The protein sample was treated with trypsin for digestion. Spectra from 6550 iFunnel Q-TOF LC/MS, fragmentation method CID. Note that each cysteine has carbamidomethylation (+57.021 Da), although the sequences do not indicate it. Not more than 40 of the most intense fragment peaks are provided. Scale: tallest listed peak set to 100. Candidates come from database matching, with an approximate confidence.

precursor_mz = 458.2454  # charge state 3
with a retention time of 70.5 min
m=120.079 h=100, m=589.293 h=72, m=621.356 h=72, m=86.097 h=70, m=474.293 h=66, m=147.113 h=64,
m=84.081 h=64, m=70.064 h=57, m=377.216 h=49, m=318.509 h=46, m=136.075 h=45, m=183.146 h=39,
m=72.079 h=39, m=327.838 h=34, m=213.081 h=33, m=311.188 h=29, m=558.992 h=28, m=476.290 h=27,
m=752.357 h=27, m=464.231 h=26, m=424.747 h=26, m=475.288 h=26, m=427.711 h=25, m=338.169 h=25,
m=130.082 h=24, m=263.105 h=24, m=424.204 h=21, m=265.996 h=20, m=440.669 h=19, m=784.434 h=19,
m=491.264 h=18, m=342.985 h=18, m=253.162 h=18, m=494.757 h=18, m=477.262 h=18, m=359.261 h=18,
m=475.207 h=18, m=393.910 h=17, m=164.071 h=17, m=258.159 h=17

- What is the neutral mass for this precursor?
  1371.714 Da, calculated as (m/z − 1.00728) × 3.

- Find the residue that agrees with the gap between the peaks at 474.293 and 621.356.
  The step is 147.063; phenylalanine (F) has residue mass 147.068 and matches it.

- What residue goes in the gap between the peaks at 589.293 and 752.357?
  The residue matching the gap of 163.064 is tyrosine (Y), residue mass 163.063.

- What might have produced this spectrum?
  KTFPDYFDVLK [99%]

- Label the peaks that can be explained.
  y1 at 147.113, y3 at 359.261, y4 at 474.293, y5 at 621.356, y5^2+ at 311.188, y6 at 784.434, b3 at 377.216, b5 at 589.293, b6 at 752.357, imm. P at 70.064, imm. V at 72.079, imm. K-NH3 at 84.081, imm. L/I at 86.097, imm. F at 120.079, imm. Y at 136.075

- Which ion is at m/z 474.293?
  m/z 474.293 is y4: the last 4 residues (DVLK), charge 1+.